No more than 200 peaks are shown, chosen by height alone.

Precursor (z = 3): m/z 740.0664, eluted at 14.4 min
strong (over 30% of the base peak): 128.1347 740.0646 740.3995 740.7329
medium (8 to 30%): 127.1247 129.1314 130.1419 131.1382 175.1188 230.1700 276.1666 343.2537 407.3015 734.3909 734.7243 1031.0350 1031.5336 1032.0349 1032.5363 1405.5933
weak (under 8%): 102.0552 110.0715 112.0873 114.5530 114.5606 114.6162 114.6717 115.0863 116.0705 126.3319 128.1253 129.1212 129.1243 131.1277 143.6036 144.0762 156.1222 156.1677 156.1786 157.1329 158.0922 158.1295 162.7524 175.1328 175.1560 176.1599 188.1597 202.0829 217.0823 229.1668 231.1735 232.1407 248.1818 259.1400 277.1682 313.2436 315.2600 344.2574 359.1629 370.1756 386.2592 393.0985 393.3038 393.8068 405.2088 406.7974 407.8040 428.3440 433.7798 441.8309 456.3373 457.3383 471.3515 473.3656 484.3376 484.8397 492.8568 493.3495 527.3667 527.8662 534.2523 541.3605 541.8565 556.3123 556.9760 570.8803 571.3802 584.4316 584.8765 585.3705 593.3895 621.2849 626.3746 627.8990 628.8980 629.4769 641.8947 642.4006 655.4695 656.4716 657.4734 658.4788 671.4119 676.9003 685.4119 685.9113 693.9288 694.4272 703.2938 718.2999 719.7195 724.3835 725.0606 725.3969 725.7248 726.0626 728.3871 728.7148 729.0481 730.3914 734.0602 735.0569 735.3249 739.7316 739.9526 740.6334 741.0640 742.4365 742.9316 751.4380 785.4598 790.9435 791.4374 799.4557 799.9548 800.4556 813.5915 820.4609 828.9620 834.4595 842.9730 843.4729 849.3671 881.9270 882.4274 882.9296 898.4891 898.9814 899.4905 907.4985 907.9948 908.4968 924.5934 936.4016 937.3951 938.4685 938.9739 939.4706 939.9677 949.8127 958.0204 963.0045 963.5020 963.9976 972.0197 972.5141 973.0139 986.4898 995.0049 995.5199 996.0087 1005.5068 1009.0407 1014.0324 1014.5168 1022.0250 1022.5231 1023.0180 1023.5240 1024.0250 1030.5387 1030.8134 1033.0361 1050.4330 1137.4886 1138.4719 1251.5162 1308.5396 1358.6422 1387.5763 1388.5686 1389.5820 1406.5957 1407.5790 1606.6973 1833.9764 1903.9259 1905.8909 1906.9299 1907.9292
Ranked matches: {"(+229.16)-LIK(+229.16)PGNSNSNNSEETR": "near certain, 99%"}
Monoisotopic mass: 2217.1755 Da | Backbone bonds with an ion: 15 of 15 | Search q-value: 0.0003 | From protein: Mucin 13, cell surface associated (MUC13, A0A8V0ZD76) | Location: 577-592 | Measured neutral mass: 2217.177 Da
Peak annotations: imm. E 102.0552 | imm. R-NH3 112.0873 | reporter 127.1247 | reporter 128.1253 | reporter 128.1347 | reporter 129.1243 | reporter 129.1314 | reporter 130.1419 | reporter 131.1382 | y1-NH3 158.0922 | y1 175.1188 | int. NS 202.0829 | int. SE 217.0823 | intact tag 230.1700 | intact tag isotope 231.1735 | y2-NH3 259.1400 | y2 276.1666 | y2 isotope 277.1682 | a1 315.2600 | b1 343.2537 | b1 isotope 344.2574 | y6-H2O^2 359.1629 | y3 405.2088 | b3^2 407.3015 | b3^2 isotope 407.8040 | a2 428.3440 | b2 456.3373 | b2 isotope 457.3383 | int. IK(+229.16) 471.3515 | b5^2 484.3376 | b5^2 isotope 484.8397 | y4 534.2523 | b6^2 541.3605 | b7^2 584.8765 | y5 621.2849 | b8^2 641.8947 | b8^2 isotope 642.4006 | b9-NH3^2 676.9003 | b9^2 685.4119 | b9^2 isotope 685.9113 | y13^2 703.2938 | y6-NH3 718.2999 | prec-H2O^3 734.0602 | prec-NH3^3 734.3909 | prec-NH3^3 isotope 734.7243 | prec-NH3^3 2nd isotope 735.0569 | y6 735.3249 | prec^3 740.0646 | prec^3 isotope 740.3995 | prec^3 2nd isotope 740.7329 | prec^3 3rd isotope 741.0640 | b10^2 742.4365 | b10^2 isotope 742.9316 | b11-NH3^2 790.9435 | b11^2 799.4557 | b11^2 isotope 799.9548 | b11^2 2nd isotope 800.4556 | b3 813.5915 | b12-NH3^2 834.4595 | b12^2 842.9730 | b12^2 isotope 843.4729 | y7 849.3671 | y14^2 881.9270 | y14^2 isotope 882.4274 | y14^2 2nd isotope 882.9296 | b13-H2O^2 898.4891 | b13-NH3^2 898.9814 | b13-NH3^2 isotope 899.4905 | b13^2 907.4985 | b13^2 isotope 907.9948 | b13^2 2nd isotope 908.4968 | y8 936.4016 | y15^2 938.4685 | y15^2 isotope 938.9739 | y15^2 2nd isotope 939.4706 | y15^2 3rd isotope 939.9677 | b14-H2O^2 963.0045 | b14-NH3^2 963.5020 | b14-NH3^2 isotope 963.9976 | b14^2 972.0197 | b14^2 isotope 972.5141 | b14^2 2nd isotope 973.0139 | b15-NH3^2 1014.0324 | y9 1050.4330 | y11 1251.5162 | y12 1308.5396 | y13-H2O 1387.5763 | y13-NH3 1388.5686 | y13-NH3 isotope 1389.5820 | y13 1405.5933 | y13 isotope 1406.5957

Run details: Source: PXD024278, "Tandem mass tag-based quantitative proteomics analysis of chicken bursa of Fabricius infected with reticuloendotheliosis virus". Sample from Gallus gallus. The sample: strain: specific-pathogen-free chicken; material: bursa of Fabricius; fraction: 5. Proteolysis: trypsin. MS/MS on Q Exactive Plus, fragmentation by HCD.